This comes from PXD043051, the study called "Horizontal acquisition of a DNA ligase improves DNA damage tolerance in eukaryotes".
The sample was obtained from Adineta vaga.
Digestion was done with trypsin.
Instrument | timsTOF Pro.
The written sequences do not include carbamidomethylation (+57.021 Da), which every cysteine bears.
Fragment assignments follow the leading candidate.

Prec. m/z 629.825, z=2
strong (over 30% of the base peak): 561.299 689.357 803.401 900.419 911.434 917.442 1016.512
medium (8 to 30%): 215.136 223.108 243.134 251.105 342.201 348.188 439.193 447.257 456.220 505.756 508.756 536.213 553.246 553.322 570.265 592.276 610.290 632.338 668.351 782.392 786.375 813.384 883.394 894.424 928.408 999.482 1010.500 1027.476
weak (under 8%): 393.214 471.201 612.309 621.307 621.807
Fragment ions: 348.188 y3+ +NSK, 447.257 y4+ +V, 561.299 y5+ +N, 632.338 y6+ +A, 689.357 y7+ +G, 803.401 y8+ +N, 917.442 y9+ +N, 1016.512 y10+ +V, 508.756 y10++, 243.134 b2+ +EL, 342.201 b3+ +V, 786.375 y8-NH3+, 900.419 y9-NH3+, 999.482 y10-NH3+, 894.424 b9-NH3+, 215.136 a2+, 621.307 p-NH3++, 621.807 p-NH3++ 13C
Leading candidate: ELVNNGANVNSK, 99%
PTMs: none
Formula: C51H87N17O20
Calculated monoisotopic mass: 1257.6313 Da
Measured neutral mass: 1257.635 Da